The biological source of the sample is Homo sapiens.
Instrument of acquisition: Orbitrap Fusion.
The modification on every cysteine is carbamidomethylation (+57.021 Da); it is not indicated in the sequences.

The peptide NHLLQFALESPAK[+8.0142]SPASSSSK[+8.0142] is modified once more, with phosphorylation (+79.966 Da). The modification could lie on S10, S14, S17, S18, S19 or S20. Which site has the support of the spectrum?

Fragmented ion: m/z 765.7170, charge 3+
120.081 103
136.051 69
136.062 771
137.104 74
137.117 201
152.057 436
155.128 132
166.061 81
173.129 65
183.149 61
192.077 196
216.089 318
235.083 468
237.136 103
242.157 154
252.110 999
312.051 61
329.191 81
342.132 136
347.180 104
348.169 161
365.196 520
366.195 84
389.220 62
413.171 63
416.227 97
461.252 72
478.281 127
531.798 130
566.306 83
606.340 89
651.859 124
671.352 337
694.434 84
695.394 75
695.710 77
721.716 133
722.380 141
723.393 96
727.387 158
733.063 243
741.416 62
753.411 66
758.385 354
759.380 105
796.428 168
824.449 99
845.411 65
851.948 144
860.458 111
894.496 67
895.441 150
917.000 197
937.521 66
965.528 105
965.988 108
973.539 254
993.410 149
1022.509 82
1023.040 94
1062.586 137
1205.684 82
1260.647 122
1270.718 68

S10 accounts for y11++ at 531.798, y8+ at 758.385 and y11+ at 1062.586, which S14 cannot do. Localization to S10 is in line with y7+ at 671.352, y8+ at 758.385 and y11+ at 1062.586; localization to S17 is not. On the basis of y7+ at 671.352, y8+ at 758.385 and y11+ at 1062.586, the site that fits is S10, not S18. The position is S10, as in NHLLQFALES[+79.9663]PAK[+8.0142]SPASSSSK[+8.0142].

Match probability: 99%
Peak identities: y1+ at 155.128, y2+ at 242.157, y3+ at 329.191, y4+ at 416.227, y7+ at 671.352, y8+ at 758.385, y9+ at 894.496, y10+ at 965.528, y11+ at 1062.586, y11++ at 531.798, y16++ at 845.411, y18++ at 965.988, y19++ at 1022.509, b2+ at 252.110, b3+ at 365.196, b4+ at 478.281, b5+ at 606.340, b6+ at 753.411, b7+ at 824.449, b8+ at 937.521, y1-H2O+ at 137.117, y12-H3PO4++ at 566.306, y13-H3PO4+ at 1260.647, y16-H3PO4++ at 796.428, y17-H3PO4++ at 860.458, y18-H3PO4++ at 917.000, y19-H3PO4++ at 973.539, b2-NH3+ at 235.083, b3-H2O+ at 347.180, b3-NH3+ at 348.169, b4-NH3+ at 461.252, precursor-H3PO4+++ at 733.063, int. LQF at 389.220, F immonium at 120.081, b3+ isotope at 366.195, y8+ isotope at 759.380